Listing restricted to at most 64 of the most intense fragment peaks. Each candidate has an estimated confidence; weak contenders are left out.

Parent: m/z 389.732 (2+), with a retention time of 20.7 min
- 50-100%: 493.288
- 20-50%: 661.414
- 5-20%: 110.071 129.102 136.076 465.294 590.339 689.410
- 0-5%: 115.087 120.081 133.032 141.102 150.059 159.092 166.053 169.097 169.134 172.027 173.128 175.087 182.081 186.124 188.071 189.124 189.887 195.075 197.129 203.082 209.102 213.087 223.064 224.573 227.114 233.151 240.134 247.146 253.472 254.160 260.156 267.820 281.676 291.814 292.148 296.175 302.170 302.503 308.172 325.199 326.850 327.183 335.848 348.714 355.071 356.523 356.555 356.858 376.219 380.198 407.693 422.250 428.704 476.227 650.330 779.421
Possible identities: {"APRPAPVA": "probable, 90%"}
Formula: C35H59N11O9
Monoisotopic mass: 777.4497 Da
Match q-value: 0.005
Neutral mass: 777.449 Da
Residues the ladder does not order: A1-P2
Peaks accounted for: 189.124 = y_2 | 169.097 = b_2 | 325.199 = b_3 | 422.250 = b_4 | 493.288 = b_5 | 247.146 = b_5^2+ | 590.339 = b_6 | 689.410 = b_7 | 308.172 = b_3-17 | 141.102 = a_2 | 465.294 = a_5 | 661.414 = a_7 | 169.134 = int. PV-28 | 197.129 = int. PV | 254.160 = int. PR

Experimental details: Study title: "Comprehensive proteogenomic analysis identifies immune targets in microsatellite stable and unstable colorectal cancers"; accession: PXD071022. The sample comes from Homo sapiens. The peptides under study were measured in the absence of a protease digestion step. What were the spectra measured on? Orbitrap Ascend.